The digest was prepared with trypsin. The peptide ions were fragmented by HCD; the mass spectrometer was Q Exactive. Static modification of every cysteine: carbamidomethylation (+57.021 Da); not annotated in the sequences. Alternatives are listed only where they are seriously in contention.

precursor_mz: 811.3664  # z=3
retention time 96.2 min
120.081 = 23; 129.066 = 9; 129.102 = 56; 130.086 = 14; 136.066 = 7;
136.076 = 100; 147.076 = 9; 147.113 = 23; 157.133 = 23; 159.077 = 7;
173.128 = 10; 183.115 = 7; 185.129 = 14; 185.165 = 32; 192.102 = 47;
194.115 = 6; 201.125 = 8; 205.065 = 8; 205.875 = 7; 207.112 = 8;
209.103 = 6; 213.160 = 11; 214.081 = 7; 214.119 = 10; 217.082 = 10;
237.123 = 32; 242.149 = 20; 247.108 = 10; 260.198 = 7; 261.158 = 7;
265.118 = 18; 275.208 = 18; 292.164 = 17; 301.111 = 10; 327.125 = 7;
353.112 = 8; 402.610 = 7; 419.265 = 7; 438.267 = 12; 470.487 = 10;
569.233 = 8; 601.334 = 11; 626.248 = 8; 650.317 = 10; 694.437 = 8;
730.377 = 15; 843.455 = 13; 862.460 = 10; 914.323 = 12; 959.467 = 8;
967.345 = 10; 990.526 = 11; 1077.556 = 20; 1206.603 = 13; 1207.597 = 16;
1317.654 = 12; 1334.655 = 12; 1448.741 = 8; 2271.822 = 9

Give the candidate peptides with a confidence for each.
YTDSQGM[Oxidation]DALQESFIEYYKK, 99%

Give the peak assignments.
Y immonium (136.076), y1-H2O (129.102), a2 (237.123), y1 (147.113), AL-CO internal (157.133), F immonium (120.081), LQ internal (242.149), y8 (1077.556), y2 (275.208), b2 (265.118), YK internal (292.164), y9 M+1 (1207.597), y5 (730.377), AL internal (185.129), y1-NH3 (130.086), y6 (843.455), y9 (1206.603), b8 (914.323), y10 (1334.655), y3 (438.267), y4 (601.334), y7 (990.526), TD internal (217.082), b2-H2O (247.108), b9-H2O (967.345), GM[Oxidation] internal (205.065), FI internal (261.158)

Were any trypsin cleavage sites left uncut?
1 missed: after K19.

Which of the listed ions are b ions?
b2 and b8.

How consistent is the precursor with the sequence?
Error -4.8 ppm vs. calculated m/z 811.3703.